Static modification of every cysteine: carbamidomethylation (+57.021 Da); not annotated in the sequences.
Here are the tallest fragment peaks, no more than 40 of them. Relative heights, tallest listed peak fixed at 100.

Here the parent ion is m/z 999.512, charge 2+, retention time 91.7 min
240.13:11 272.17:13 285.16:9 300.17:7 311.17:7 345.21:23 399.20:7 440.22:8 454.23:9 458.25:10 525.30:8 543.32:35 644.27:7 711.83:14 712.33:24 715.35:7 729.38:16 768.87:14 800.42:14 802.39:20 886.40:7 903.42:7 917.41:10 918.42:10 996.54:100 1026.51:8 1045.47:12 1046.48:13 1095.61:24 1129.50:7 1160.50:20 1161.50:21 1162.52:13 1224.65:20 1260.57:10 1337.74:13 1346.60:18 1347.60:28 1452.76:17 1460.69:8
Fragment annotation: y(3) at 345.21, y(5) at 543.32, y(7) at 729.38, y(8) at 800.42, y(10) at 996.54, y(11) at 1095.61, y(12) at 1224.65, y(13) at 1337.74, y(14) at 1452.76, b(3) at 285.16, b(4) at 399.20, b(8) at 903.42, y(5)-H2O at 525.30, b(6)-NH3 at 644.27, b(8)-NH3 at 886.40, internal PVAGE at 454.23
Candidate peptides:
1. VGQNFDLEVPVAGEPTPTK: confident, 99%
Elemental formula: C89H140N22O30
Monoisotopic mass: 1997.0106 Da
Bond coverage: 11 of 18
Precursor neutral mass: 1997.009 Da
Order taken from the database: V1-Q3, P10-V11, G13-E14, P15-T16, P17-K19

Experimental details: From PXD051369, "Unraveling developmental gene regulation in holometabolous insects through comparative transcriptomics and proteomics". Sample: Bombyx mori. Conditions of this sample: material: whole animal; time: egg, freshly laid (white); stage: egg. The protease used was trypsin. Spectra from Orbitrap Exploris 480, fragmentation method HCD.